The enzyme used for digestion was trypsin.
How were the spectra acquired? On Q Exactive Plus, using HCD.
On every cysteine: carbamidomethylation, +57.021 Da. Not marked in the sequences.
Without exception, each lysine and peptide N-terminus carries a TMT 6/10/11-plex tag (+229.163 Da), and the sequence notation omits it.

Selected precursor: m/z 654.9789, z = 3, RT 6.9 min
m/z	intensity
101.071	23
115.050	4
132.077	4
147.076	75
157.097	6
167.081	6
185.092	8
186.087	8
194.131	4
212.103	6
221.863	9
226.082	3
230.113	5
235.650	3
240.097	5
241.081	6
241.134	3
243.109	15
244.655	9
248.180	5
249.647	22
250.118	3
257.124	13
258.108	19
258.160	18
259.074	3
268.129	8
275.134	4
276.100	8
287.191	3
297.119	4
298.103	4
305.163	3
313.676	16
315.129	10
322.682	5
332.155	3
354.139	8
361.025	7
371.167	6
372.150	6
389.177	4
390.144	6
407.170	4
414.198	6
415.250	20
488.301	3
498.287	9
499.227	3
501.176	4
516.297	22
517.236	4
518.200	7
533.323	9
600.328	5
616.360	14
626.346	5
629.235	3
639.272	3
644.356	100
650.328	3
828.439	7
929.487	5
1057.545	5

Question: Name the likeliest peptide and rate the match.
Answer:
1. GQTQPSTQNQM(ox)QGGQQ	99%

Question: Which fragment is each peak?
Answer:
b4	644.356
y1	147.076
imm(Q)	101.071
b3	516.297
b2	415.250
y2-NH3	258.108
internal-QN	243.109
a4	616.360
y2-H2O	257.124
y3-NH3	315.129
b3-H2O	498.287
internal-QG	186.087
internal-PS	185.092
internal-QM(ox)	276.100
b6	828.439
internal-QNQM(ox)	518.200
internal-PS-CO	157.097
internal-NQM(ox)	390.144
internal-QT-H2O	212.103
internal-TQPS	414.198
y4-NH3	372.150
internal-PS-H2O	167.081
y4-H2O	371.167
internal-QT	230.113
b7	929.487
b8	1057.545
b4-H2O	626.346
y5	517.236
y2	275.134
y4	389.177
internal-GG	115.050
a3	488.301
b1	287.191
y3	332.155

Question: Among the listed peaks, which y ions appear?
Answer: y1, y2, y3, y4 and y5.

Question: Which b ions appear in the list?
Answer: b1, b2, b3, b4, b6, b7 and b8.

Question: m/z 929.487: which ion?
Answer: m/z 929.487 corresponds to b7, i.e. the first 7 residues (GQTQPST), charge 1+.

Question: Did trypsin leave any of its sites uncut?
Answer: Missed cleavages: none.